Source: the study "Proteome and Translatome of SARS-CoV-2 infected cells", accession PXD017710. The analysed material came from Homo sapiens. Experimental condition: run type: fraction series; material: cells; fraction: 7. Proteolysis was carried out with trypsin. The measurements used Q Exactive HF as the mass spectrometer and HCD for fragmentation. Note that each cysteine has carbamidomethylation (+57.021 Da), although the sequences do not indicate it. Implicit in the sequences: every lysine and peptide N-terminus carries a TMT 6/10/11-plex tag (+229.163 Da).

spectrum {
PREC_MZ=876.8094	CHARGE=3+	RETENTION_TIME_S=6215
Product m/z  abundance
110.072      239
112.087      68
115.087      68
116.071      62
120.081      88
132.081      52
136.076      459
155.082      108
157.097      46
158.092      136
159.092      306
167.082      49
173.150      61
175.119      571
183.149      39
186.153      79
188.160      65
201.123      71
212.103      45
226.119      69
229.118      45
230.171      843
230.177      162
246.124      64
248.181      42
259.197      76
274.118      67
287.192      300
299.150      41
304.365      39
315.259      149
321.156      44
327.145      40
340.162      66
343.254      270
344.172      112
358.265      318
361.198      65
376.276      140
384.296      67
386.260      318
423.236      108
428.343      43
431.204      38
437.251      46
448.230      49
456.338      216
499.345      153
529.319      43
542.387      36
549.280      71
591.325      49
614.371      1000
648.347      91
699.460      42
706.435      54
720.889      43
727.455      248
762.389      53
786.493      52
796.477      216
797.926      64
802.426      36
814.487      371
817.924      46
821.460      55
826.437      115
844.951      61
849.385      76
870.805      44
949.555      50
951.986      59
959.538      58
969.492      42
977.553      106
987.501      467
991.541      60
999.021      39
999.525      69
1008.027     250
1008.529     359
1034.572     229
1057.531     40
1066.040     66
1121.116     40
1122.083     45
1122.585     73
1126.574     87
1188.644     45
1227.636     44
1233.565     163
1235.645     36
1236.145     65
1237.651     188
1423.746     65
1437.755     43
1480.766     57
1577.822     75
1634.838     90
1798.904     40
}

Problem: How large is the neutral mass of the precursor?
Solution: 2627.406 Da. Working: subtract the proton mass 1.00728 from the m/z, then multiply by 3.

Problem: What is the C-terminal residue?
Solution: That is arginine (R).

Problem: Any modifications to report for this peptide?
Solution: No, none.

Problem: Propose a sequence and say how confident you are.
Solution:
- GVLDLSYGPGPSLRPQNVTSWR - confident, 99%

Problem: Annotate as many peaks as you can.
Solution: 112.09 = Imm-R-NH3 | 136.08 = Imm-Y | 155.08 = internal GP | 158.09 = y1-NH3 | 159.09 = Imm-W | 175.12 = y1 | 201.12 = internal LS | 212.10 = internal GPG | 226.12 = internal PQ | 229.12 = internal LD | 230.17 = whole tag | 246.12 = internal SW-CO | 259.20 = a1 | 274.12 = internal SW | 287.19 = b1 | 340.16 = internal PQN | 344.17 = y2-NH3 | 358.27 = a2 | 361.20 = y2 | 386.26 = b2 | 431.20 = y3-NH3 | 448.23 = y3 | 499.35 = b3 | 549.28 = y4 | 614.37 = b4 | 648.35 = y5 | 699.46 = a5 | 720.89 = y12++ | 727.46 = b5 | 762.39 = y6 | 786.49 = a6 | 796.48 = b6-H2O | 797.93 = y14++ | 814.49 = b6 | 817.92 = y15-NH3++ | 821.46 = b14++ | 826.44 = y15++ | 870.81 = p-H2O+++ | 949.56 = a7 | 959.54 = b7-H2O | 969.49 = y8-H2O | 977.55 = b7 | 987.50 = y8 | 999.02 = y18-H2O++ | 999.53 = y18-H2O++ M+1 | 1008.03 = y18++ | 1008.53 = y18++ M+1 | 1034.57 = b8 | 1122.08 = y20++ | 1122.59 = y20++ M+1 | 1126.57 = y9-NH3 | 1188.64 = b10 | 1423.75 = y12-NH3 | 1480.77 = y13-NH3 | 1577.82 = y14-NH3 | 1634.84 = y15-NH3